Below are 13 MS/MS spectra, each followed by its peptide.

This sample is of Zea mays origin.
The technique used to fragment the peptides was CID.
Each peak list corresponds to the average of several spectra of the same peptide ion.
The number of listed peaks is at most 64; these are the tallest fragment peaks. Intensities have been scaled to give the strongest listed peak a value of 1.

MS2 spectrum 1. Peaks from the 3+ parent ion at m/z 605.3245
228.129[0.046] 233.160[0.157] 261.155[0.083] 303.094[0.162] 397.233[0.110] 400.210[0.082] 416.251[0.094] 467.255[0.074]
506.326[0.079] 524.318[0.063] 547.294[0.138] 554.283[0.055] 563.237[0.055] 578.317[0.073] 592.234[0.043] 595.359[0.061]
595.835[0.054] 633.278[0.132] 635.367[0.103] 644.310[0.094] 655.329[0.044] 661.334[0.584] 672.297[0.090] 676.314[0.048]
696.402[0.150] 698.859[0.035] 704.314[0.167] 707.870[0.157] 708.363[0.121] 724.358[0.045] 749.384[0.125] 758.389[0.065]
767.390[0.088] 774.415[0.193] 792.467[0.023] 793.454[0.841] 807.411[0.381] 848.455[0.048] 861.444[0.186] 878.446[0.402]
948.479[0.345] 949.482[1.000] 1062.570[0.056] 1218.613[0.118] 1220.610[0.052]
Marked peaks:
y3 +QLR	416.25
y4 +M	547.29
y5 +N	661.33
y6 +L	774.42
y7 +S	861.44
y8 +S	948.48
y12	1218.61
y14²⁺ +PV	707.87
y15²⁺ +T	758.39
b3 +GGL	228.13
b5 +AT	400.21
b10	767.39
y5-NH3	644.31
y14-H2O²⁺	698.86
b7-H2O	578.32
b10-H2O	749.38
b11-H2O	848.46
internal PVGGGV	467.26
y14²⁺+i	708.36
Sequence: GGLATPVGGGVSSLNMQLR
Confidence in the match: secure
Could also be: n/a

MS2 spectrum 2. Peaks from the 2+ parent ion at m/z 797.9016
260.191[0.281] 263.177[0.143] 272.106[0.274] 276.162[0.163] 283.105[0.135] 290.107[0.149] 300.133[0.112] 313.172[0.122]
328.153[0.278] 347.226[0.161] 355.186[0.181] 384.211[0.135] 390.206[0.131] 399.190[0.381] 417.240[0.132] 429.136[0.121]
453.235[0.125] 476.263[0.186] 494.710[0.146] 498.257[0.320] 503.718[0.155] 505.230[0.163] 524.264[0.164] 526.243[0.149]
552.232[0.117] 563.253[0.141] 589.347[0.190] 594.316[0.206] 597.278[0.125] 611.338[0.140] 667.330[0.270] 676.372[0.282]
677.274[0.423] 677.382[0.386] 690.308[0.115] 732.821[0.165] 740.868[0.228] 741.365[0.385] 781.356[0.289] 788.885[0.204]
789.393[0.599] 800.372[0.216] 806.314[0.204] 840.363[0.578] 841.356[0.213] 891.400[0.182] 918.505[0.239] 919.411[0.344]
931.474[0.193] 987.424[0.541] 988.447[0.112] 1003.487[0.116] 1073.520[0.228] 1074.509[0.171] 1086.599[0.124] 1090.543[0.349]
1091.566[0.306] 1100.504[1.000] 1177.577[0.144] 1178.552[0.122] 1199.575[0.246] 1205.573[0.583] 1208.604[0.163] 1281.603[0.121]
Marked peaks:
y2 +LK	260.19
y3 +S	347.23
y4 +E	476.26
y5 +L	589.35
y6 +S	676.37
y8 +EI	918.51
y10 +GD	1090.54
y11 +D	1205.57
y12²⁺ +K	667.33
y13²⁺ +F	740.87
b4	390.21
b5 +D	505.23
b7 +GD	677.27
b8 +E	806.31
b9 +I	919.41
b10²⁺ +S	503.72
y10-NH3	1073.52
b10-H2O²⁺	494.71
a9	891.40
parent-H2O²⁺	788.89
y13²⁺+i	741.37
y10-NH3+i	1074.51
Sequence: GGFKDGDEISLESLK
Confidence in the match: secure
Could also be: n/a

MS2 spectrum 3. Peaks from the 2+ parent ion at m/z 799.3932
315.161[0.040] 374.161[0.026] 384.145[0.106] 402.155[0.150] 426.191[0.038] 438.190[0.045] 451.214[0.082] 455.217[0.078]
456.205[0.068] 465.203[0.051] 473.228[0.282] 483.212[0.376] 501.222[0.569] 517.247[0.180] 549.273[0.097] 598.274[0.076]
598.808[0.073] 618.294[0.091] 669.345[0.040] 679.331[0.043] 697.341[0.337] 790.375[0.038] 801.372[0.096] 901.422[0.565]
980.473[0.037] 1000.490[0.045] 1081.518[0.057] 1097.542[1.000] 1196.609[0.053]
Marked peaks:
y5	517.25
y6 +T	618.29
y8 +PW	901.42
y8²⁺	451.21
y9 +V	1000.49
y10 +P	1097.54
y10²⁺	549.27
y11 +V	1196.61
y11²⁺	598.81
b5	402.16
b6 +V	501.22
b7 +P	598.27
b8 +V	697.34
b10 +PW	980.47
b11 +T	1081.52
b5-H2O	384.15
b6-H2O	483.21
b8-H2O	679.33
a5	374.16
a6	473.23
a8	669.35
parent-H2O²⁺	790.38
internal GSAV	315.16
Sequence: GEGSAVPVPWTPGMGR
Confidence in the match: probable
Could also be: n/a

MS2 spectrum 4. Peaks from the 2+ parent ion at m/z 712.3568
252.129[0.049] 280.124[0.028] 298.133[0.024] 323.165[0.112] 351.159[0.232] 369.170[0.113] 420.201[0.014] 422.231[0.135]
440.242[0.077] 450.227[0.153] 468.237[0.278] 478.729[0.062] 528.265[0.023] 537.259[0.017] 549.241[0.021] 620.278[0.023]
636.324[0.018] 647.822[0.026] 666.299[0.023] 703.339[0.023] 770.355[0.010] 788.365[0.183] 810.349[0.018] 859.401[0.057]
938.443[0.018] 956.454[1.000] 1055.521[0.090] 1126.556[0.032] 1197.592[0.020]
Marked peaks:
y4	420.20
y5 +E	549.24
y6 +A	620.28
y8 +PA	788.37
y9 +A	859.40
y10 +P	956.45
y10²⁺	478.73
y11 +V	1055.52
y11²⁺	528.27
y12 +A	1126.56
y13 +A	1197.59
y14²⁺ +P	647.82
b3 +EPA	298.13
b4 +A	369.17
b5 +V	468.24
b7 +PA	636.32
y8-H2O	770.36
y10-H2O	938.44
b3-H2O	280.12
b4-H2O	351.16
b5-H2O	450.23
a5	440.24
parent-H2O²⁺	703.34
internal PAPAAE	537.26
Sequence: EPAAVPAPAAEEGSK
Confidence in the match: secure
Could also be: n/a

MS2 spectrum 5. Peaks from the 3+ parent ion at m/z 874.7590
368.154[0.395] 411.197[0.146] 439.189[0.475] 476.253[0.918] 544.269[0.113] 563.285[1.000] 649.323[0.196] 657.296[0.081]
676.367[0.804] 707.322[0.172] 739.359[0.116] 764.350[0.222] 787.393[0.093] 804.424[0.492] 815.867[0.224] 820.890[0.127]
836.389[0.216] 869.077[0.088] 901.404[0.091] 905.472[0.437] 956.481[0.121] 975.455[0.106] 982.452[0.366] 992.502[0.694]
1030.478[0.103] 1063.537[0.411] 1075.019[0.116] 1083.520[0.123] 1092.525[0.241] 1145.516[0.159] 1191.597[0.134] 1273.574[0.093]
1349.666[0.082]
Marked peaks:
y4	476.25
y5 +S	563.29
y6 +L	676.37
y7 +Q	804.42
y8 +T	905.47
y9 +S	992.50
y10 +A	1063.54
y11 +Q	1191.60
y13 +GT	1349.67
y14²⁺ +Q	739.36
y15²⁺ +Y	820.89
y20²⁺	1092.53
b3 +FGY	368.15
b4 +A	439.19
b6 +PL	649.32
b7 +D	764.35
b9 +AF	982.45
b10 +Y	1145.52
b11 +Q	1273.57
y7-NH3	787.39
y20-H2O²⁺	1083.52
a4	411.20
parent-NH3³⁺	869.08
internal PLDAF	544.27
internal PLDAFY	707.32
Sequence: FGYAPLDAFYQGTQASTQLSPGFR
Confidence in the match: secure
Could also be: n/a

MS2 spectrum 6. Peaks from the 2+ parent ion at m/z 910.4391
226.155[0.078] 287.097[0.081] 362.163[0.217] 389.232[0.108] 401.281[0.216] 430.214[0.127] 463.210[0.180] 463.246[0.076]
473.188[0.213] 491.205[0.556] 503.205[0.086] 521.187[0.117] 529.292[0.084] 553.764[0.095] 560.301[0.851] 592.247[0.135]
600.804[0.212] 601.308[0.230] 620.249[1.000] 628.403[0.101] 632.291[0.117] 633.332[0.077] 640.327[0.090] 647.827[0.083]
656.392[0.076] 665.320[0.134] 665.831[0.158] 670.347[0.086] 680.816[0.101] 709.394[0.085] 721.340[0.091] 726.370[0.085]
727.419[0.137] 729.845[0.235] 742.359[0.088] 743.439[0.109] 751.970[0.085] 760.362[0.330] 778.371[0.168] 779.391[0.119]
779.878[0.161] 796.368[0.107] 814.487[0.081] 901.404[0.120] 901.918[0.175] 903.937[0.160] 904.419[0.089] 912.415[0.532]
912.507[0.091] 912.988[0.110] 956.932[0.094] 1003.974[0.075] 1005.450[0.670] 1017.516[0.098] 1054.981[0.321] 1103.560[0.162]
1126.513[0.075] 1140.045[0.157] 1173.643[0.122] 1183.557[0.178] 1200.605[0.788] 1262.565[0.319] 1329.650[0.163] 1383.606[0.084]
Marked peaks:
y3 +LLR	401.28
y5 +QV	628.40
y6 +D	743.44
y10	1103.56
y11 +P	1200.61
y11²⁺	600.80
y12 +E	1329.65
y12²⁺	665.32
y13²⁺ +E	729.85
y14²⁺ +V	779.39
b3 +FDV	362.16
b4 +E	491.21
b5 +E	620.25
y11-NH3	1183.56
y13-NH3²⁺	721.34
b4-H2O	473.19
a4	463.21
a5	592.25
parent-H2O²⁺	901.40
parent-NH3²⁺	901.92
y11²⁺+i	601.31
y12²⁺+i	665.83
Sequence: FDVEEPSDSADQVLLR
Confidence in the match: secure
Could also be: n/a

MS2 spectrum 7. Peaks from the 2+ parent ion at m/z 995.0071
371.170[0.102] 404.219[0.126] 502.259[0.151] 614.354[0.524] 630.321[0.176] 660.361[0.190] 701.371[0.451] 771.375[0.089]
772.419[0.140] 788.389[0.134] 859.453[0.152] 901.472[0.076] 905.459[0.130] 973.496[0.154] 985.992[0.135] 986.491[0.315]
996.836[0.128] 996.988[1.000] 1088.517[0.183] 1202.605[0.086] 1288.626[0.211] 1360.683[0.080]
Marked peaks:
y3 +QTR	404.22
y5 +PL	614.35
y7 +AS	772.42
y8 +S	859.45
y9 +N	973.50
y10 +D	1088.52
b5	502.26
b6 +Q	630.32
b8 +AS	788.39
b9 +L	901.47
b13	1288.63
b4-H2O	371.17
b8-NH3	771.38
parent-H2O²⁺	985.99
parent-NH3²⁺	986.49
Sequence: GISMLQASLDNSASPLQTR
Confidence in the match: secure
Could also be: n/a

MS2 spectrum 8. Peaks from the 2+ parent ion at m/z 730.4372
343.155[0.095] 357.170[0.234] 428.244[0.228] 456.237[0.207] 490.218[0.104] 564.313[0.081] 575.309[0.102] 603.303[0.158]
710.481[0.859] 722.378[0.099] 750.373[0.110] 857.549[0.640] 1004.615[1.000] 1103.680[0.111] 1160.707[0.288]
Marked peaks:
y6	710.48
y7 +F	857.55
y8 +F	1004.62
y9 +V	1103.68
y10 +G	1160.71
b4	357.17
b5 +V	456.24
b6 +F	603.30
b7 +F	750.37
a5	428.24
a6	575.31
a7	722.38
Sequence: GEIGVFFPLIVLR
Confidence in the match: probable
Could also be: n/a

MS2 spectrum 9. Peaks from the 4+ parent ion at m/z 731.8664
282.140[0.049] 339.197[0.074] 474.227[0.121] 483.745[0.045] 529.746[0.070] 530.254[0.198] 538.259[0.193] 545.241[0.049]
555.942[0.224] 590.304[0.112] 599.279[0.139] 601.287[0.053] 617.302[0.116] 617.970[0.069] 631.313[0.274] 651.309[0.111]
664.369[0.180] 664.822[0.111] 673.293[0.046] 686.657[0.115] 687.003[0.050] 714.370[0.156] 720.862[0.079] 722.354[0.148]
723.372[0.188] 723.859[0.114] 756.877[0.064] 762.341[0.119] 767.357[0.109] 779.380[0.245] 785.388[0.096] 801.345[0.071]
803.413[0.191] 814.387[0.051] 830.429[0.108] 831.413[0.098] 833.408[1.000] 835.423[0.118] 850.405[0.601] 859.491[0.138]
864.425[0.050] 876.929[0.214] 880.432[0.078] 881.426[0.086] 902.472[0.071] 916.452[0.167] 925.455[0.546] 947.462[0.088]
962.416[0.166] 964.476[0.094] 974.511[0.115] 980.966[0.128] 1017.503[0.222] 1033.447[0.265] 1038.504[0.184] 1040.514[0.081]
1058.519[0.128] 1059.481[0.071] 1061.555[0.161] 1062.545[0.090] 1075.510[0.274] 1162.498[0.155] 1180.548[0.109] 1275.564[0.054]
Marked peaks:
y6	664.37
y8 +HD	916.45
y9 +T	1017.50
y10 +Y	1180.55
y12²⁺ +LF	720.86
y15²⁺ +PGA	833.41
y15³⁺	555.94
y16²⁺ +S	876.93
y17²⁺ +P	925.46
y17³⁺	617.30
b6	651.31
b7 +Q	779.38
b8 +A	850.41
b9 +P	947.46
b9²⁺	474.23
b10 +Q	1075.51
b10²⁺	538.26
y18-NH3²⁺	980.97
b7-NH3	762.34
b10-NH3²⁺	529.75
b17-NH3²⁺	864.43
internal PSP	282.14
internal PGAL	339.20
Sequence: GSLQQHQAPQPSPGALFYTHDGVAVYR
Confidence in the match: probable
Could also be: n/a

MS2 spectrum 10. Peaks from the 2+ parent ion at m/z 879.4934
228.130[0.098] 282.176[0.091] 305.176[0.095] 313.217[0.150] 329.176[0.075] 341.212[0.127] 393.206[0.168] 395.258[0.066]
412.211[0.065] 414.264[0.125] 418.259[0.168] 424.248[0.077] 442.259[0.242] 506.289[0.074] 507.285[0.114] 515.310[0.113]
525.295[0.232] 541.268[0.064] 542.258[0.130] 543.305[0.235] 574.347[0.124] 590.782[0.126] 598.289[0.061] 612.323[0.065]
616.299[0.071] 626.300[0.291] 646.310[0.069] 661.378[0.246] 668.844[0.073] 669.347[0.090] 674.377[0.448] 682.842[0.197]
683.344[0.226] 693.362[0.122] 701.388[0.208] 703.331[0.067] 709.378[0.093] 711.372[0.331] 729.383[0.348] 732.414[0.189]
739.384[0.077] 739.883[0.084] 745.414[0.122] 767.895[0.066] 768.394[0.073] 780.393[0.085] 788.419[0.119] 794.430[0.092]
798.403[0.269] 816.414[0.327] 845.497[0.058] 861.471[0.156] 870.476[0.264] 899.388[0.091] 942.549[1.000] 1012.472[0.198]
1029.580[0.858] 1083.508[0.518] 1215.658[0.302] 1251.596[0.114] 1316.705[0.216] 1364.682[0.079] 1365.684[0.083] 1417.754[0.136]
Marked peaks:
y3 +TGK	305.18
y4 +L	418.26
y6 +GV	574.35
y7 +S	661.38
y8 +A	732.41
y9 +L	845.50
y10 +P	942.55
y11 +S	1029.58
y12 +W	1215.66
y13 +T	1316.71
y14 +T	1417.75
y14²⁺	709.38
y16²⁺ +GL	794.43
b3 +GIG	228.13
b4 +L	341.21
b5 +T	442.26
b6 +T	543.31
b7 +W	729.38
b8 +S	816.41
y11-H2O²⁺	506.29
b5-H2O	424.25
b6-H2O	525.30
b7-H2O	711.37
b8-H2O	798.40
a4	313.22
a5	414.26
a6	515.31
a7	701.39
a8	788.42
parent-H2O²⁺	870.48
internal PLA	282.18
internal LASG	329.18
Sequence: GIGLTTWSPLASGVLTGK
Confidence in the match: secure
Could also be: n/a

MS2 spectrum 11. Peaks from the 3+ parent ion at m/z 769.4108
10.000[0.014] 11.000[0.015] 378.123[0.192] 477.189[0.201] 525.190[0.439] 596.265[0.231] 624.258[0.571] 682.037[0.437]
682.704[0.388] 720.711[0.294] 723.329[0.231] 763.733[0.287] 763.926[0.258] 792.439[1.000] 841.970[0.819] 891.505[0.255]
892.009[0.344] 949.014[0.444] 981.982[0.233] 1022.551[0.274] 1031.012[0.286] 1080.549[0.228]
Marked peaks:
y13²⁺	763.93
y14²⁺ +G	792.44
y15²⁺ +V	841.97
y16²⁺ +V	891.51
y17²⁺ +D	949.01
y18²⁺ +F	1022.55
y18³⁺	682.04
b4	525.19
b5 +V	624.26
b6 +V	723.33
b18²⁺	1031.01
b19²⁺ +V	1080.55
a5	596.27
parent-NH3³⁺	763.73
internal DFD	378.12
internal DFDV	477.19
y16²⁺+i	892.01
Sequence: FDFDVVGHYSRPEVLSLVVK
Confidence in the match: probable
Could also be: n/a

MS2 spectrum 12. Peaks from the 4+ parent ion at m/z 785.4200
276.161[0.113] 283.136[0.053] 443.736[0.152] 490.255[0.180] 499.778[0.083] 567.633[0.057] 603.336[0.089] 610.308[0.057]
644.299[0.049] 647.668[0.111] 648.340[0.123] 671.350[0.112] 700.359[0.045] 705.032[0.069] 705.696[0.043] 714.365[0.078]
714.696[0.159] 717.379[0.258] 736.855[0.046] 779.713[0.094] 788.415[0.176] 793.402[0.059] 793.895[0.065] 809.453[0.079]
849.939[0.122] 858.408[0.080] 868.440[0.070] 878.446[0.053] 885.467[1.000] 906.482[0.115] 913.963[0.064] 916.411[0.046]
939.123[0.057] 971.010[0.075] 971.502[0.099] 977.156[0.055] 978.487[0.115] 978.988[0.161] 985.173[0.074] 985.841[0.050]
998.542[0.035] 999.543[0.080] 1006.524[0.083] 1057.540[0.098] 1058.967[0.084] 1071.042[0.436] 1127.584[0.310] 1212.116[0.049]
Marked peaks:
y2 +TR	276.16
y4 +VD	490.26
y5 +I	603.34
y6 +N	717.38
y7 +A	788.42
y8 +P	885.47
y9 +L	998.54
y9²⁺	499.78
y10 +E	1127.58
y26³⁺	985.17
b13²⁺	736.86
b14²⁺ +I	793.40
b15²⁺ +L	849.94
b16²⁺ +I	906.48
b17²⁺ +E	971.01
b17³⁺	647.67
b18²⁺ +A	1006.52
b18³⁺	671.35
b19²⁺ +E	1071.04
b19³⁺	714.37
y6-NH3	700.36
y8-NH3	868.44
internal PAN	283.14
internal PANIVD	610.31
b19³⁺+i	714.70
b14²⁺+i	793.90
b17²⁺+i	971.50
Sequence: GKPGYEHLNEPLHILIEAELPANIVDTR
Confidence in the match: secure
Could also be: n/a

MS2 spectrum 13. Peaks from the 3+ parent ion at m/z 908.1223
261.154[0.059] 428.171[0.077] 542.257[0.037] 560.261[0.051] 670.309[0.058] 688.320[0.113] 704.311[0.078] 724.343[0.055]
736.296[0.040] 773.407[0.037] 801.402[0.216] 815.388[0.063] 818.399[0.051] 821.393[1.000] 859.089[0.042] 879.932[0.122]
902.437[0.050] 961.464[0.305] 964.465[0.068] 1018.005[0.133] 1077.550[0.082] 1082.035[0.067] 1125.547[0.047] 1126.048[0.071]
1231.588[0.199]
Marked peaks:
y11²⁺	724.34
y14²⁺ +IPT	879.93
y15²⁺ +Y	961.46
y16²⁺ +I	1018.01
y17²⁺ +Q	1082.04
y18²⁺ +S	1125.55
y20²⁺ +PD	1231.59
y20³⁺	821.39
y21³⁺ +L	859.09
b2 +FL	261.15
b5 +PDS	560.26
b6 +Q	688.32
b7 +I	801.40
b8 +Y	964.47
b9 +I	1077.55
b5-H2O	542.26
b6-H2O	670.31
a7	773.41
parent-NH3³⁺	902.44
internal PDSQ	428.17
internal PDSQIY	704.31
y18²⁺+i	1126.05
Sequence: FLPDSQIYIPTPTWSNHHNIWR
Confidence in the match: probable
Could also be: n/a